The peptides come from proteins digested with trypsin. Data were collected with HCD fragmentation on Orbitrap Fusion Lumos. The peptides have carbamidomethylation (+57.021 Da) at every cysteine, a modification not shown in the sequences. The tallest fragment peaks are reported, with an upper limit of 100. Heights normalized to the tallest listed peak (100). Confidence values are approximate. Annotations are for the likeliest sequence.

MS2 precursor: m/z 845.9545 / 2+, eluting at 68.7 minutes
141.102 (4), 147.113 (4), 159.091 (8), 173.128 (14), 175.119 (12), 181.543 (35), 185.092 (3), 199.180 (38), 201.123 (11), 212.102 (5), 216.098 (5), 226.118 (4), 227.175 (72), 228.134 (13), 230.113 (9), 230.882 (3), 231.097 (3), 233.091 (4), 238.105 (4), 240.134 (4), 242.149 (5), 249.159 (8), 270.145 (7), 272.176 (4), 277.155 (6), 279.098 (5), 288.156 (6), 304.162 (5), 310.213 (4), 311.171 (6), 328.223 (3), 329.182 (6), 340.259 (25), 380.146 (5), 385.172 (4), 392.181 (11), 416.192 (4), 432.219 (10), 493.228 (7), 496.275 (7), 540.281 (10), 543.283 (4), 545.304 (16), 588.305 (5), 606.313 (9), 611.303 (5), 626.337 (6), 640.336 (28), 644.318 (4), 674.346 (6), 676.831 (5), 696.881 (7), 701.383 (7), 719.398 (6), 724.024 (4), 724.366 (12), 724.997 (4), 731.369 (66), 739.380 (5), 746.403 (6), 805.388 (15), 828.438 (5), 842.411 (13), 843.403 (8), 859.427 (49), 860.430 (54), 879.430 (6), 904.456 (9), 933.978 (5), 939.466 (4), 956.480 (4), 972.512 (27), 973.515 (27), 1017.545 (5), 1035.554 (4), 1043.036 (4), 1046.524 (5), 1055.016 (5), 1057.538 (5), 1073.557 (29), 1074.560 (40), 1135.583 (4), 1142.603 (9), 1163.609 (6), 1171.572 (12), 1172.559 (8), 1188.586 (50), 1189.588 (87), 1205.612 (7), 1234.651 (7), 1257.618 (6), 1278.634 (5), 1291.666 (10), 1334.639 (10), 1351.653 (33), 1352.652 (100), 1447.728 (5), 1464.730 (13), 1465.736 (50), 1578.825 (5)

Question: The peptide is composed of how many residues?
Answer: 14 residues in total.

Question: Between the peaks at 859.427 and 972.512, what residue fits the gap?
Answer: The difference is 113.085, which corresponds to leucine or isoleucine (L/I), residue mass 113.084.

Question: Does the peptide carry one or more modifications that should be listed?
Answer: No, none.

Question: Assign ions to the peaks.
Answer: 175.119 -> y(1) +R, 304.162 -> y(2) +E, 432.219 -> y(3) +Q, 545.304 -> y(4) +L, 674.346 -> y(5) +E, 731.369 -> y(6) +G, 859.427 -> y(7) +Q, 972.512 -> y(8) +L, 1073.557 -> y(9) +T, 1188.586 -> y(10) +D, 1351.653 -> y(11) +Y, 1464.730 -> y(12) +L, 227.175 -> b(2) +LL, 340.259 -> b(3) +L, 719.398 -> b(6) +YDT, 701.383 -> b(6)-18, 199.180 -> a(2), 380.146 -> internal-YDT, 392.181 -> internal-LYD, 493.228 -> internal-LYDT, 973.515 -> y(8) isotope

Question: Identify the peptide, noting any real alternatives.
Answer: LLLYDTLQGELQER
Chance of being right: 0.99

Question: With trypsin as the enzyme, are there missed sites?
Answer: It has none.

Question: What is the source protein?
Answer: Breast cancer metastasis-suppressor 1 (BRMS1, Q9HCU9), residues 150 to 163.